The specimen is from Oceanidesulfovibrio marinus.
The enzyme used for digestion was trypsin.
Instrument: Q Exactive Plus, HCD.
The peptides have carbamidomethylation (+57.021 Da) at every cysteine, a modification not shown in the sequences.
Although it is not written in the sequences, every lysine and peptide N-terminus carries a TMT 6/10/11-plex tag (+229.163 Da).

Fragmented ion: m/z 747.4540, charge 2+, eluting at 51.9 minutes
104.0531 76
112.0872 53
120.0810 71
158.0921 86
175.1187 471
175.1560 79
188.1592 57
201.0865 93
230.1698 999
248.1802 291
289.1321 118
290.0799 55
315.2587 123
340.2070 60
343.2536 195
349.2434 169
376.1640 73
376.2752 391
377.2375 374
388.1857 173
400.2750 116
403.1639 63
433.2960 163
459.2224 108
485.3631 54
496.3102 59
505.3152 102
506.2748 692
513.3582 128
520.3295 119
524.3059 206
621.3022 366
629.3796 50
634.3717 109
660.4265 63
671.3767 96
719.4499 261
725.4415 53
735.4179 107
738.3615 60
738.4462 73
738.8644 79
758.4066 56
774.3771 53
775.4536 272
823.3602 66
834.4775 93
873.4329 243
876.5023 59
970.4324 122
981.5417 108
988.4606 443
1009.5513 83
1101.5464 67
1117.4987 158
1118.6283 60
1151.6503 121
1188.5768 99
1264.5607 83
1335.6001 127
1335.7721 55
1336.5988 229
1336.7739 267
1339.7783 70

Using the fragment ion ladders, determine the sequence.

The neutral mass of the precursor (m/z 747.4540, 2+) is 1492.893 Da.

Take water plus a proton (19.018) as the start and read the y series from the C-terminus:
y1 376.2752: +357.2574 = K(+229.16)
y2 505.3152: +129.0400 = E
y4 719.4499: +214.1347 = a gap consistent with L/I + T
y5 834.4775: +115.0276 = D
y6 981.5417: +147.0642 = F
y8 1151.6503: +170.1086 = a gap consistent with A + V, or G + L/I
Subtract the last y ion from the whole peptide (MH+): 342.25 = L/I with the terminal +229.16

b series from the N-terminal end, starting value H+ (1.007):
b1 343.2536: +342.2463 = L/I with the terminal +229.16
b2 400.2750: +57.0214 = G
b3 513.3582: +113.0832 = L/I
b4 660.4265: +147.0683 = F
b5 775.4536: +115.0271 = D
b6 876.5023: +101.0487 = T
b8 1118.6283: +242.1260 = a gap consistent with E + L/I
Gap from the last b ion to MH+ - H2O: 357.26 = K(+229.16)

Joining the ladders at b 876.5023 and y 505.3152: 113.09 = L/I

Peptide matched to the spectrum: LGLFDTLEK, computed mass 1492.891 Da. The masses do not tell L from I, so that choice is not read from the ladders.

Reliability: confident, 99%
Assigned peaks: y1 at 376.2752; y2 at 505.3152; y4 at 719.4499; y5 at 834.4775; y6 at 981.5417; y8 at 1151.6503; b1 at 343.2536; b2 at 400.2750; b3 at 513.3582; b4 at 660.4265; b5 at 775.4536; b6 at 876.5023; b8 at 1118.6283; a1 at 315.2587; a3 at 485.3631; precursor-H2O 2+ at 738.4462; imm F at 120.0810; cleaved tag at 230.1698
Looks chimeric with: FFFSDDLSMR, charge 2, m/z 747.37; its peaks: y1 at 175.1187; y4 at 506.2748; b2 at 524.3059; y5 at 621.3022; b3 at 671.3767; b4 at 758.4066; y7 at 823.3602; b5 at 873.4329; y8 at 970.4324; b6 at 988.4606; b7 at 1101.5464; y9 at 1117.4987; b8 at 1188.5768